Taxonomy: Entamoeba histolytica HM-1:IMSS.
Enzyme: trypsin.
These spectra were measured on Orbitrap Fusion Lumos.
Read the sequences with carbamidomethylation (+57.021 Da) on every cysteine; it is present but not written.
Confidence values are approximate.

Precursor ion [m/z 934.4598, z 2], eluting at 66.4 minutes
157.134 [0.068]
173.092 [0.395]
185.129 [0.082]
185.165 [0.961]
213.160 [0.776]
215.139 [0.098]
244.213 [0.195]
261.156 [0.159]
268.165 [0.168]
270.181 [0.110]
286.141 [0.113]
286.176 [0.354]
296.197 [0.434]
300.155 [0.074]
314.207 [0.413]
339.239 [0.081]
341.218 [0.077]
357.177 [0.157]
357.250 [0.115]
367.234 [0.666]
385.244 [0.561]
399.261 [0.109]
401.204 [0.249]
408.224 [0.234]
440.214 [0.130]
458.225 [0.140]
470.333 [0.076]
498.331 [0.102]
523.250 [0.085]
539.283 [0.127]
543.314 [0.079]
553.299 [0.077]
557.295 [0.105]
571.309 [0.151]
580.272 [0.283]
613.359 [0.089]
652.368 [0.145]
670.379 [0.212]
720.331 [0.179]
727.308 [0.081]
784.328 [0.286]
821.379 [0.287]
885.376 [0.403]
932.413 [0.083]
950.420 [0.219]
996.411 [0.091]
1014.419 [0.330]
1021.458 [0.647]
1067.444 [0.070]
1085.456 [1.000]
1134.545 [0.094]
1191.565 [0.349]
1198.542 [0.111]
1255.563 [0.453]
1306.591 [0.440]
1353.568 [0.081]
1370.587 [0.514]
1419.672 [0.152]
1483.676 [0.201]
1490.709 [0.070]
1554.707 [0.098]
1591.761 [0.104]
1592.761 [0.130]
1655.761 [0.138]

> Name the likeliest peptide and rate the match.
VITALDGIAETGM[Oxidation]GDFNK, 0.99

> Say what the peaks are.
y10	1085.456
a2	185.165
b2	213.160
b4-H2O	367.234
y10-CH4SO	1021.458
b4	385.244
y13	1370.587
y12	1255.563
y13-CH4SO	1306.591
b3-H2O	296.197
b3	314.207
y8	885.376
internal TA	173.092
internal ITA	286.176
y12-CH4SO	1191.565
y9	1014.419
y8-CH4SO	821.379
y7	784.328
y5	580.272
internal TALD	401.204
y3	408.224
y9-CH4SO	950.420
b7	670.379
y14	1483.676
y7-CH4SO	720.331
internal ITA-H2O	268.165
y2	261.156
internal ALDG	357.177
y14-CH4SO	1419.672
b7-H2O	652.368
y16	1655.761
y16-CH4SO+i	1592.761
a4	357.250
internal LDG	286.141
y11	1198.542
internal ITAL	399.261
y16-CH4SO	1591.761
b5	498.331
y15	1554.707
internal IT	215.139
y11-CH4SO	1134.545
y9-H2O	996.411
b6	613.359
y4	523.250
internal AL	185.129
y13-NH3	1353.568
y6	727.308
a5	470.333
internal ALD	300.155
y10-H2O	1067.444
y15-CH4SO	1490.709
internal AL-CO	157.134